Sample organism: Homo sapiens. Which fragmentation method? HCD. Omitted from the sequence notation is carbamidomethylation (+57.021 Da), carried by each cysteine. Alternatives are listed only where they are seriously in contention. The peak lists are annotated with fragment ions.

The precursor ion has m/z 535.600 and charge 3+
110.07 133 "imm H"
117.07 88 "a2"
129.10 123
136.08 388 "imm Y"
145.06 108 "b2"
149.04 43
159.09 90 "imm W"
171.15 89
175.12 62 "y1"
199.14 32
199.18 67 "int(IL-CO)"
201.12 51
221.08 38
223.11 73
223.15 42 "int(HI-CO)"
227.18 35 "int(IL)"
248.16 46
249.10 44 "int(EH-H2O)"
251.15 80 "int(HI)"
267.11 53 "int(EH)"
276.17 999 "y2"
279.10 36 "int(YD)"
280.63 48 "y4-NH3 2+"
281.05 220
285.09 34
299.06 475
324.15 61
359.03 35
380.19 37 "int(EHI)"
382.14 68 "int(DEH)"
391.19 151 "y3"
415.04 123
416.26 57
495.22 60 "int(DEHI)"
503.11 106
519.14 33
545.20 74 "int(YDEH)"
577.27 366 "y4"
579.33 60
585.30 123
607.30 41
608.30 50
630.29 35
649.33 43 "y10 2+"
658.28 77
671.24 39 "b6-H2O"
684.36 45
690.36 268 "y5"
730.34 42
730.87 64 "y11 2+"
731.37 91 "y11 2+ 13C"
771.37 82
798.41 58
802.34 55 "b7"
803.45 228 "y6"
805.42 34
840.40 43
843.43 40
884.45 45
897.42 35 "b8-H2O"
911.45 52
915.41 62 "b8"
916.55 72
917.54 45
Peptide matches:
  GSYDEHILLWDTR (confidence 90%)
Matched intensity: 60% | Species: Homo sapiens | Observed mass: 1603.778 Da